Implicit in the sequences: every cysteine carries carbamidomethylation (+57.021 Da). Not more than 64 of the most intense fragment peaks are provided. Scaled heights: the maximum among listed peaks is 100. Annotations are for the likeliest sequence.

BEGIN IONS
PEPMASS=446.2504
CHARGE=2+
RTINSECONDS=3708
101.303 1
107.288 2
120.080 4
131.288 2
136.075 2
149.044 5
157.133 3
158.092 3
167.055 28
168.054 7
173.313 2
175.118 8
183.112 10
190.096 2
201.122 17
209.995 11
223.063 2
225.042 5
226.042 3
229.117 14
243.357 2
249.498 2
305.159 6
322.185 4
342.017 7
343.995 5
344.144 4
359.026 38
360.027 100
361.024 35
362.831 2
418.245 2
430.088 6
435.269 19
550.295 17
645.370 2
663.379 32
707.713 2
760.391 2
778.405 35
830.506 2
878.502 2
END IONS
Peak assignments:
ion	m/z
y1	175.118
y2	322.185
y3	435.269
y5	663.379
b2	229.117
b3	344.144
y1-NH3	158.092
y2-NH3	305.159
y3-NH3	418.245
y5-H2O	645.370
a2	201.122
imm(F)	120.080
Likeliest peptide: DLDIIFR - very likely, 90%; LDDIIFR - long shot, 5%
The order of two neighbouring residues is in doubt.
Elemental formula: C41H66N10O12
Calculated mass: 890.4862 Da
Share of listed intensity explained: 25%
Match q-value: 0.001
Precursor neutral mass: 890.486 Da

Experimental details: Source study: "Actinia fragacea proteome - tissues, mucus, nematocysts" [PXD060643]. Sample species: Actinia fragacea. Recorded for this sample: extract: SDT buffer protein extract, trypsin digest. The enzyme used for digestion was trypsin. Spectra from Q Exactive HF.